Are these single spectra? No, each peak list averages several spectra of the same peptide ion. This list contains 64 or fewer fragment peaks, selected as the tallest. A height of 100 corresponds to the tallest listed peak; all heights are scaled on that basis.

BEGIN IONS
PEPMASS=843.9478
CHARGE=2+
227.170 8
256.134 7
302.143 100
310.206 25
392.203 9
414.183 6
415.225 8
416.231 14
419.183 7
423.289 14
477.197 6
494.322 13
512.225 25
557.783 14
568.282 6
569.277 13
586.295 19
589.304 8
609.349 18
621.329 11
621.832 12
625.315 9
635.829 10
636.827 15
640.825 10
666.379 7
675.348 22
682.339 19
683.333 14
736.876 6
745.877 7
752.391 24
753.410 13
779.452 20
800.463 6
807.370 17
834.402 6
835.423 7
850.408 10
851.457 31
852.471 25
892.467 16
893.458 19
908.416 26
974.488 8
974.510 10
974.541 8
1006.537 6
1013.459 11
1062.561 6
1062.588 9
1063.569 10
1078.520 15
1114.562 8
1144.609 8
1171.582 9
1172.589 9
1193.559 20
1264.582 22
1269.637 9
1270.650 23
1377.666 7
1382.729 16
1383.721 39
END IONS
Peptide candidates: {"PVLLADGLTSMWLDR": "near certain"}
Bonds covered: 9 of 14 | Order not shown by the fragments: P1-V2, S10-M11, W12-R15
Peak annotations: 589.30 y4 | 807.37 y6 | 908.42 y7 | 1078.52 y9 | 1193.56 y10 | 1264.58 y11 | 1377.67 y12 | 745.88 y13 2+ | 310.21 b3 | 423.29 b4 | 494.32 b5 | 609.35 b6 | 666.38 b7 | 779.45 b8 | 736.88 y13-H2O 2+ | 835.42 prec-NH3 2+

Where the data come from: Species: Zea mays. Fragmentation = CID.